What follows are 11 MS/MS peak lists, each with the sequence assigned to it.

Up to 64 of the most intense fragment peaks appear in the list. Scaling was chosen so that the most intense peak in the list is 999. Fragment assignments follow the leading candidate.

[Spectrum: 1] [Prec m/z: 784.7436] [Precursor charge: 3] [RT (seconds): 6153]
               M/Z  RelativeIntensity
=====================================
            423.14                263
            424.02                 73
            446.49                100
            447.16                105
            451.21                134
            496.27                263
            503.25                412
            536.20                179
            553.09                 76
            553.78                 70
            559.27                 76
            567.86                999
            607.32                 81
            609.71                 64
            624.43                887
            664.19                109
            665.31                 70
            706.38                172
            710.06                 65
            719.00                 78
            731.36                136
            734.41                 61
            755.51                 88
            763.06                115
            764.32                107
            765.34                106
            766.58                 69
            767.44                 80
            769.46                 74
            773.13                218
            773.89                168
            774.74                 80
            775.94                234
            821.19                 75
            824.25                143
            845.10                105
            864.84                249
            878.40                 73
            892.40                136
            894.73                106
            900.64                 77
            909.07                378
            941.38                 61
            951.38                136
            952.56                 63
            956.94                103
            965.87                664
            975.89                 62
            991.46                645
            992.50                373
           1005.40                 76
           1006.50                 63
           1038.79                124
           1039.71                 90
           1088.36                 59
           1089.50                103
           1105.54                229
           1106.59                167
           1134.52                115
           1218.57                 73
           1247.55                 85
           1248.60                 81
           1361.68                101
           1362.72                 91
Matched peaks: 423.14 is y3, 424.02 is y3 iso1, 496.27 is y9(2+), 503.25 is b2-H2O or b6(2+), 536.20 is y4, 553.09 is y10(2+), 567.86 is b7(2+), 607.32 is y5, 609.71 is y11(2+), 624.43 is b8(2+), 664.19 is y6, 706.38 is b4, 731.36 is y13(2+), 765.34 is y7, 824.25 is y14(2+), 845.10 is b12(2+), 892.40 is b5, 909.07 is b14(2+), 965.87 is b15(2+), 991.46 is y9, 992.50 is y9 iso1, 1005.40 is b6, 1089.50 is b17(2+), 1105.54 is y10, 1106.59 is y10 iso1, 1134.52 is b7, 1218.57 is y11, 1247.55 is b8, 1248.60 is b8 iso1, 1361.68 is b9, 1362.72 is b9 iso1
Proposed peptide: [TMTpro]-DTANWLEINPETGAIFTR
Conf.: confident, 99%
Alternative assignments: none
Formula: C99[13C]7H163N25[15N]2O33
Precursor error: +0.3 ppm
Share of listed intensity explained: 69%
Source protein: Cadherin-1 (Cdh1, P09803)

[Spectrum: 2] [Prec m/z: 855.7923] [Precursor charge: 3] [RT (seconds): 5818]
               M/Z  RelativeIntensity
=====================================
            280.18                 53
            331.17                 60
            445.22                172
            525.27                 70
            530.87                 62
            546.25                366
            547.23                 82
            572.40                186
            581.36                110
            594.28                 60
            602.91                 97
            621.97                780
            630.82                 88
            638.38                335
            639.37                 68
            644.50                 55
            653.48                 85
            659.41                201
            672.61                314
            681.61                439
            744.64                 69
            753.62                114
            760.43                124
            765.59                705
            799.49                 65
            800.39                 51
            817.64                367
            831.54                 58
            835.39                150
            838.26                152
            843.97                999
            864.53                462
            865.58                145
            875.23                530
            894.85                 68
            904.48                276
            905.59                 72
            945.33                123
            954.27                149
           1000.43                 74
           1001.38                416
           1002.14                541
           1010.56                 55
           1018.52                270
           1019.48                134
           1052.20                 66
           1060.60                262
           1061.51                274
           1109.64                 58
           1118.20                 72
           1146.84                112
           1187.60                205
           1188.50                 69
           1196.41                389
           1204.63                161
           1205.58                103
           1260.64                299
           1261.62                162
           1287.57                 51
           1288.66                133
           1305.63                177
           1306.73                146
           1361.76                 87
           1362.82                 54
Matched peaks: 331.17 is y3, 445.22 is y4, 525.27 is b2, 530.87 is b7(2+), 546.25 is y5, 547.23 is y5 iso1, 581.36 is b8(2+), 602.91 is y11(2+), 630.82 is b9(2+), 638.38 is b3, 639.37 is b3 iso1, 644.50 is y12-H2O(2+), 653.48 is y12(2+), 659.41 is y6, 672.61 is b10-H2O(2+), 681.61 is b10(2+), 753.62 is y14(2+), 760.43 is y7, 765.59 is b11-H2O(2+), 799.49 is y8-H2O, 817.64 is y8, 831.54 is b12(2+), 864.53 is b5, 865.58 is b5 iso1, 875.23 is b13(2+), 904.48 is y9, 905.59 is y9 iso1, 954.27 is b15(2+), 1000.43 is y10-H2O, 1010.56 is b16(2+), 1018.52 is y10, 1019.48 is y10 iso1, 1052.20 is b17-H2O(2+), 1060.60 is b7, 1061.51 is b17(2+), 1118.20 is b18(2+), 1146.84 is b19(2+), 1196.41 is b20(2+), 1204.63 is y11, 1205.58 is y11 iso1, 1260.64 is b9, 1261.62 is b9 iso1, 1287.57 is y12-H2O, 1288.66 is y12-NH3, 1305.63 is y12, 1306.73 is y12 iso1, 1361.76 is b10, 1362.82 is b10 iso1
Proposed peptide: [TMTpro]-GYLPEPVTVTWNSGTLTNGVR
Conf.: confident, 99%
Alternative assignments: none
Formula: C109[13C]7H182N28[15N]2O35
Precursor error: -0.3 ppm
Share of listed intensity explained: 69%

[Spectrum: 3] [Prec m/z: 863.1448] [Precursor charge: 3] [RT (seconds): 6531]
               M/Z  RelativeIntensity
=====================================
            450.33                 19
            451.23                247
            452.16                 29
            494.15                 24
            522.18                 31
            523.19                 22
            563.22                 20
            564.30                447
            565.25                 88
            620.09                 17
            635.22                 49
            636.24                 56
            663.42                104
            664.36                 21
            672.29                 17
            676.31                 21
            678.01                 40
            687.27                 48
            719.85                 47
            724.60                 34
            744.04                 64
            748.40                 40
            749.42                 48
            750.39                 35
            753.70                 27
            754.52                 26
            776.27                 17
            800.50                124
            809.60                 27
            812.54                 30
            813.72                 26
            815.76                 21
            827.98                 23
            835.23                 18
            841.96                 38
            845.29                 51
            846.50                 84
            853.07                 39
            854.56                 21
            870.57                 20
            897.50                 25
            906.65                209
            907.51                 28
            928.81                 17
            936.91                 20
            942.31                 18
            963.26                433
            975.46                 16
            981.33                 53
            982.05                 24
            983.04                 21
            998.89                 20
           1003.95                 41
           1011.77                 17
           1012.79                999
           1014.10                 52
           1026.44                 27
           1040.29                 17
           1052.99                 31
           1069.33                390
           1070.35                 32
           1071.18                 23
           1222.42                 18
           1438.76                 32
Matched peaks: 451.23 is y1, 452.16 is y1 iso1, 564.30 is y2, 565.25 is y2 iso1, 663.42 is y3 or b9(2+), 719.85 is b10(2+), 841.96 is b12(2+), 846.50 is y12(2+), 906.65 is b13(2+), 963.26 is b14(2+), 1012.79 is b15(2+), 1069.33 is b16(2+), 1438.76 is b10
Proposed peptide: [TMTpro]-LLFM[Oxidation]ANEADLDEELVIK[TMTpro]
Conf.: confident, 99%
Alternative assignments: none
Formula: C104[13C]14H193N21[15N]4O36S
Precursor error: +0.5 ppm
Share of listed intensity explained: 67%
Source protein: Translation initiation factor eIF2B subunit gamma (Eif2b3, B1AUN2)

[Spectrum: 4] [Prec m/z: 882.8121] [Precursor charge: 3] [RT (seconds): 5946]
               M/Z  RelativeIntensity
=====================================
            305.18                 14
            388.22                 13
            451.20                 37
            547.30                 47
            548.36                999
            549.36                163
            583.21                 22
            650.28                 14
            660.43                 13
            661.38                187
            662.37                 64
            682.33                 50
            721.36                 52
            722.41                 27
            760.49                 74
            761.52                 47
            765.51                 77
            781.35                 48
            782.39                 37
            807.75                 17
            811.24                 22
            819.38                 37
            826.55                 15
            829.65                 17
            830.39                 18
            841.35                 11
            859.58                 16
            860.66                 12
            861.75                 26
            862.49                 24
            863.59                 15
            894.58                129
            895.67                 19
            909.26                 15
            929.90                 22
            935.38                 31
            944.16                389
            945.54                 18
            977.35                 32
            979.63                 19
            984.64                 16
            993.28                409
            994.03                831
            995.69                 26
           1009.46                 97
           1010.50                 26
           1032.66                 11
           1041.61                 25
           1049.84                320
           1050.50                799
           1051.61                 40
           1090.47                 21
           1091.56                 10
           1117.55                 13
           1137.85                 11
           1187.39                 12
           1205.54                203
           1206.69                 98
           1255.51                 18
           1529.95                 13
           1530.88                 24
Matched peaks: 451.20 is y1, 548.36 is y2, 549.36 is y2 iso1, 661.38 is y3, 662.37 is y3 iso1, 721.36 is y10(2+), 760.49 is y4, 761.52 is y4 iso1, 765.51 is b11(2+), 811.24 is b4, 819.38 is y12(2+), 859.58 is y5, 860.66 is y5 iso1, 894.58 is b13(2+), 944.16 is b14(2+), 993.28 is b15(2+), 1009.46 is b6, 1010.50 is b6 iso1, 1050.50 is b16(2+), 1205.54 is b8, 1206.69 is b8 iso1
Proposed peptide: [TMTpro]-DM[Oxidation]EDPTPVPNIEEVVLPK[TMTpro]
Conf.: confident, 99%
Alternative assignments: none
Formula: C105[13C]14H194N22[15N]4O38S
Precursor error: +1.0 ppm
Share of listed intensity explained: 67%
Source protein: SWI/SNF complex subunit SMARCC1 (Smarcc1, P97496)

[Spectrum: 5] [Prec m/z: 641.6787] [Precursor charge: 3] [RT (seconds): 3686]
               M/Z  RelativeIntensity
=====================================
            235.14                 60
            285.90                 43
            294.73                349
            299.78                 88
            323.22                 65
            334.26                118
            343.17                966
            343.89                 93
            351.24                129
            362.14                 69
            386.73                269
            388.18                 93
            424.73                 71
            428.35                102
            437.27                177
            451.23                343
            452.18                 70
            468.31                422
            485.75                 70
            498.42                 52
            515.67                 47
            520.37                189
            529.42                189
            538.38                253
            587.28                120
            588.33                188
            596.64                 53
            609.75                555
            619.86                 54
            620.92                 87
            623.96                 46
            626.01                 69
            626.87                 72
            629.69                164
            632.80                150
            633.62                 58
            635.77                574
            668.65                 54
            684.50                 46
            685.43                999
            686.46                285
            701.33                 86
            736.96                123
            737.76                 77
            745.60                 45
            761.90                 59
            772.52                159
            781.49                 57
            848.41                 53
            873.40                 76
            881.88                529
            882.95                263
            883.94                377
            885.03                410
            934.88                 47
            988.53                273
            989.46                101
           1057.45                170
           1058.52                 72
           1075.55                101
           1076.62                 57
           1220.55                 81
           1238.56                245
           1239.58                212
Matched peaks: 294.73 is y2(2+), 334.26 is a1, 343.17 is y3(2+), 351.24 is b4(2+) or y6(3+), 362.14 is b1, 386.73 is b5(2+), 424.73 is y4(2+), 428.35 is b6-H2O(2+), 437.27 is b6(2+), 451.23 is y1, 452.18 is y1 iso1, 468.31 is y5(2+), 485.75 is b7-H2O(2+), 529.42 is b8-H2O(2+), 538.38 is b8(2+), 587.28 is b3, 588.33 is y2, 619.86 is b9(2+), 635.77 is parent-H2O(3+), 685.43 is y3, 686.46 is y3 iso1, 701.33 is b4, 736.96 is b11(2+), 772.52 is b5 or y11-H2O(2+), 781.49 is y11(2+), 848.41 is y4, 873.40 is b6, 988.53 is b7, 989.46 is b7 iso1, 1075.55 is b8, 1076.62 is b8 iso1, 1220.55 is b9-H2O, 1238.56 is b9, 1239.58 is b9 iso1
Proposed peptide: [TMTpro]-GPQNATDSYPHK[TMTpro]
Conf.: confident, 99%
Alternative assignments: none
Formula: C72[13C]14H133N19[15N]4O26
Precursor error: -0.0 ppm
Share of listed intensity explained: 64%
Source protein: Pleiotropic regulator 1 (Plrg1, Q922V4)

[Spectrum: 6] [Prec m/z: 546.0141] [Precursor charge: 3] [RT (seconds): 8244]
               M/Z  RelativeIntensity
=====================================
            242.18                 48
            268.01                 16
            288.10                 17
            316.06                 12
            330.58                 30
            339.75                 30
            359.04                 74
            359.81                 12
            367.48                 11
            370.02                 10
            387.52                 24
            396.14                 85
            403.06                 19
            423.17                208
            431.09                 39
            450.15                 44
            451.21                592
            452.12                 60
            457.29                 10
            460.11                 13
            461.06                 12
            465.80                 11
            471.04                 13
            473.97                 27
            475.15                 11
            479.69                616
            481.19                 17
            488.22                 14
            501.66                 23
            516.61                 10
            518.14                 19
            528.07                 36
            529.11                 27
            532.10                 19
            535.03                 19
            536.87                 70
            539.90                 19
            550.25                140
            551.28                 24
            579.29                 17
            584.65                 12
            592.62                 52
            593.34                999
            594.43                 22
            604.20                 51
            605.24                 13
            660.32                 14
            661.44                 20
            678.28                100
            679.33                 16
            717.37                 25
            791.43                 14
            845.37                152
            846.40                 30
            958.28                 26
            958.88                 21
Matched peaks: 339.75 is y3(2+), 359.04 is b4(2+), 396.14 is y4(2+), 423.17 is b5(2+), 451.21 is y1, 452.12 is y1 iso1, 479.69 is b6(2+), 550.25 is y2, 551.28 is y2 iso1, 593.34 is b8(2+), 604.20 is b3, 605.24 is b3 iso1, 678.28 is y3, 679.33 is y3 iso1, 717.37 is b4, 791.43 is y4, 845.37 is b5, 846.40 is b5 iso1
Proposed peptide: [TMTpro]-AVELQLQVK[TMTpro]
Conf.: confident, 99%
Alternative assignments: none
Formula: C62[13C]14H132N14[15N]4O20
Precursor error: -0.7 ppm
Share of listed intensity explained: 79%
Source protein: RNA polymerase II-associated protein 3 (Rpap3, Q9D706)

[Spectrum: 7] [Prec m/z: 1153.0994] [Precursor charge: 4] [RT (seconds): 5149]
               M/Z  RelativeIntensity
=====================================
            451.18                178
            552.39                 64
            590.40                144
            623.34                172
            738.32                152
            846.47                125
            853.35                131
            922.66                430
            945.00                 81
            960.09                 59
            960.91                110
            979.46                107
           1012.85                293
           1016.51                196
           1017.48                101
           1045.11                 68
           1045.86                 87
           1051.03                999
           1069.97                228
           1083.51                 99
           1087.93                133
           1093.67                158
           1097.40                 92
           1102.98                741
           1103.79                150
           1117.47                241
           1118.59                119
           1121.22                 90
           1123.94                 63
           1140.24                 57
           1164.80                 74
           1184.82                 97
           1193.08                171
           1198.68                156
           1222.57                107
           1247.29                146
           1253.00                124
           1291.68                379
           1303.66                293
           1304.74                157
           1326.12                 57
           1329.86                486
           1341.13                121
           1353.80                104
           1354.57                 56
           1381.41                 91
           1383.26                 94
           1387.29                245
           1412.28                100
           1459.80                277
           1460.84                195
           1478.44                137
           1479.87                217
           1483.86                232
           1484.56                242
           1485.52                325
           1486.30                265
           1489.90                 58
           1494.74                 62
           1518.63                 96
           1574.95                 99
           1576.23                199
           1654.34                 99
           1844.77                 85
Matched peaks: 451.18 is y1, 552.39 is y2, 590.40 is b3, 623.34 is y3, 738.32 is y4, 846.47 is b15(3+), 853.35 is y5, 922.66 is b17(3+), 1012.85 is b20(3+), 1016.51 is y6, 1017.48 is y6 iso1, 1051.03 is b21(3+), 1069.97 is b22(3+), 1087.93 is b12(2+), 1102.98 is b23(3+), 1117.47 is y7, 1118.59 is y7 iso1, 1198.68 is b25(3+), 1253.00 is b26(3+), 1291.68 is b27(3+), 1303.66 is y8, 1304.74 is y8 iso1, 1326.12 is b16(2+), 1329.86 is b28(3+), 1383.26 is b17(2+), 1387.29 is b30(3+), 1412.28 is y30(3+), 1459.80 is y10, 1460.84 is y10 iso1, 1518.63 is b20(2+), 1574.95 is y11, 1576.23 is b21(2+), 1654.34 is b23(2+), 1844.77 is y14
Proposed peptide: [TMTpro]-AVDAETAEK[TMTpro]AFK[TMTpro]QYANDNGVDGVWTYDDATK[TMTpro]
Conf.: confident, 99%
Alternative assignments: none
Formula: C180[13C]28H318N42[15N]8O66
Precursor error: -1.8 ppm
Share of listed intensity explained: 67%
Source protein: Immunoglobulin G-binding protein G (spg, P06654)

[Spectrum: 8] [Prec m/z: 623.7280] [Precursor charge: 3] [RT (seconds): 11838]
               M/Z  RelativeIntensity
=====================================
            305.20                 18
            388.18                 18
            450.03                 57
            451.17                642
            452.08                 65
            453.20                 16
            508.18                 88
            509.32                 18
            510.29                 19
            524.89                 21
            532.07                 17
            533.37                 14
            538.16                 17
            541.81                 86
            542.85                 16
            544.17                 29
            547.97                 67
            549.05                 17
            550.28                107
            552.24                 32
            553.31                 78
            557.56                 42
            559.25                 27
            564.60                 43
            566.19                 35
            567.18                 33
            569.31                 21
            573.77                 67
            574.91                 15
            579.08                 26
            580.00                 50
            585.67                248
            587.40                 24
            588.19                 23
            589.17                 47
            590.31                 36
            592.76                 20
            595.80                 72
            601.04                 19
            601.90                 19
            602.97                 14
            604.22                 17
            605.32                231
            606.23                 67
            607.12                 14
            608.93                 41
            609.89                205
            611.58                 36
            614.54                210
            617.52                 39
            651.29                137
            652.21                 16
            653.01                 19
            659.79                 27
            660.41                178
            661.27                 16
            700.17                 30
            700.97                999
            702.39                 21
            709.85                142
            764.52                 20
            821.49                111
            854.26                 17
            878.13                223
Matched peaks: 451.17 is y1, 452.08 is y1 iso1, 524.89 is b7(2+), 550.28 is y2, 553.31 is b8(2+), 609.89 is b9(2+), 651.29 is y3, 652.21 is y3 iso1, 660.41 is b10(2+), 700.97 is b11-H2O(2+), 709.85 is b11(2+), 821.49 is y5
Proposed peptide: [TMTpro]-LGAIFLEGITVK[TMTpro]
Conf.: confident, 99%
Alternative assignments: none
Formula: C76[13C]14H151N15[15N]4O22
Precursor error: -0.6 ppm
Share of listed intensity explained: 53%
Source protein: mRNA-capping enzyme (Rngtt, O55236)

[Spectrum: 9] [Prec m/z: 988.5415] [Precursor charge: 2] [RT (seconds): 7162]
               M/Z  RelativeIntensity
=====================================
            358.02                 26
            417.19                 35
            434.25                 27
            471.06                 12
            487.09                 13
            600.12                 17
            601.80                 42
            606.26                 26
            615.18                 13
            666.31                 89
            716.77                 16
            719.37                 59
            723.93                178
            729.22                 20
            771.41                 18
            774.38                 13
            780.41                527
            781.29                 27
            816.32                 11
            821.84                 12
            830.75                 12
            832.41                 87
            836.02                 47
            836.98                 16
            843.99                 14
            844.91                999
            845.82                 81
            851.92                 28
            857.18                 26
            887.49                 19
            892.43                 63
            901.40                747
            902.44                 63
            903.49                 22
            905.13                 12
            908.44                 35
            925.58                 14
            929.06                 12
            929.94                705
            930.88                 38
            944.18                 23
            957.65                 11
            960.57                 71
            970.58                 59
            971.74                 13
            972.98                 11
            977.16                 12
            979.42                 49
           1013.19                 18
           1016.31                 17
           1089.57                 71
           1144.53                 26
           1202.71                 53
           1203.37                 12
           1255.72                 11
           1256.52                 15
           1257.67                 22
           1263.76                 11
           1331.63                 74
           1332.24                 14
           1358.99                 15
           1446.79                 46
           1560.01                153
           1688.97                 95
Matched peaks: 417.19 is y4, 434.25 is b1, 606.26 is b3, 719.37 is b4, 832.41 is b5, 960.57 is b6, 979.42 is parent-H2O(2+), 1089.57 is b7, 1144.53 is y10, 1202.71 is b8, 1257.67 is y11, 1331.63 is b9, 1446.79 is b10, 1560.01 is b11, 1688.97 is b12
Proposed peptide: [TMTpro]-ETALLQELEDLELGV
Conf.: fairly confident, 90%
Alternative assignments: none
Formula: C81[13C]7H147N17[15N]2O31
Precursor error: -0.1 ppm
Share of listed intensity explained: 17%
Source protein: Eukaryotic translation initiation factor 2A (Eif2a, Q8BJW6)

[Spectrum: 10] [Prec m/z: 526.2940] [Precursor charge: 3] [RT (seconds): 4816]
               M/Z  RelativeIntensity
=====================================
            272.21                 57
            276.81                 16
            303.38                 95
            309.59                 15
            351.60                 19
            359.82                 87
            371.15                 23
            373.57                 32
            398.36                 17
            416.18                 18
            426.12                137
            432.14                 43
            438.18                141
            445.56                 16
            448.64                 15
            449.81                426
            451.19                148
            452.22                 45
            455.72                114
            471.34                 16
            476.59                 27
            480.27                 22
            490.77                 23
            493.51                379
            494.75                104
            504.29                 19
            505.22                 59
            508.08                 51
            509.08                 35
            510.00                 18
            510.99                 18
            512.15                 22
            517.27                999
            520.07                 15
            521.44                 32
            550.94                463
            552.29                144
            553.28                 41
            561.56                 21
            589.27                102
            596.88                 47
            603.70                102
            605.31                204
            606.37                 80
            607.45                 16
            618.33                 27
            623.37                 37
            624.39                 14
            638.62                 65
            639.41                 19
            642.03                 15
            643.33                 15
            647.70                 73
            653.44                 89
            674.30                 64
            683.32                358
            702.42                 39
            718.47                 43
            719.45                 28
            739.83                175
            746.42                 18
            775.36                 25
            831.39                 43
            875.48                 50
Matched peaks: 272.21 is y2, 371.15 is y3, 438.18 is b5(2+), 480.27 is y8(2+), 505.22 is b2, 589.27 is y5, 603.70 is b8(2+), 618.33 is b3, 653.44 is b9(2+), 702.42 is y6, 831.39 is y7, 875.48 is b5
Proposed peptide: [TMTpro]-AEIQELAM[Oxidation]VPR
Conf.: fairly confident, 90%
Alternative assignments: none
Formula: C62[13C]7H118N16[15N]2O21S
Precursor error: -0.9 ppm
Share of listed intensity explained: 13%
Source protein: DNA-directed RNA polymerase II subunit RPB1 (Polr2a, P08775)

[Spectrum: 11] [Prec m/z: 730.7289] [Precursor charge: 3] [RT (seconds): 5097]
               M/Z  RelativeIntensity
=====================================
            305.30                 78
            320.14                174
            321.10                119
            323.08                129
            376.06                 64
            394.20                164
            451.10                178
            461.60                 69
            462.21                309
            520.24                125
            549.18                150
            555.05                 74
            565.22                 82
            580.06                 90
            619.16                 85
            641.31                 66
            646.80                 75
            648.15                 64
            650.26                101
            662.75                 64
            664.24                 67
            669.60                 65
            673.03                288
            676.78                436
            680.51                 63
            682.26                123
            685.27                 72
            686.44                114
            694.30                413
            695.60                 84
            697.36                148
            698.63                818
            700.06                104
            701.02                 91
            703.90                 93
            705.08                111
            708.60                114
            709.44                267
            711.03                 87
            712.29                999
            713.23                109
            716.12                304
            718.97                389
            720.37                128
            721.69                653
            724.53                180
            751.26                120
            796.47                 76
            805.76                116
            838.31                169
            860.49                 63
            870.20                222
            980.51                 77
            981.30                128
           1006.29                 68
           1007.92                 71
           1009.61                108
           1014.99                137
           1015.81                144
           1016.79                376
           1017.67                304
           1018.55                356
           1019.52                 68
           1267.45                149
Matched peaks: 451.10 is y1, 462.21 is b3(2+), 580.06 is y2, 619.16 is b6(2+), 676.78 is b7(2+), 709.44 is y3 or a1, 805.76 is b9(2+), 838.31 is y4, 870.20 is b10(2+), 980.51 is b4, 1267.45 is y8
Proposed peptide: [TMTpro]-K[TMTpro]ADGEQDEEEK[TMTpro]
Conf.: confident, 99%
Alternative assignments: none
Formula: C74[13C]21H155N17[15N]6O34
Precursor error: +0.7 ppm
Share of listed intensity explained: 19%
Source protein: Cell division cycle and apoptosis regulator protein 1 (Ccar1, Q8CH18)

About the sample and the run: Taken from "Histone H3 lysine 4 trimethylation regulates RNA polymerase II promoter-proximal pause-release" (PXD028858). Organism of origin: Mus musculus. Digest: trypsin. MS instrument: Orbitrap Fusion Lumos | fragmentation: CID. MS2 resolution: low (0.5 m/z tolerance).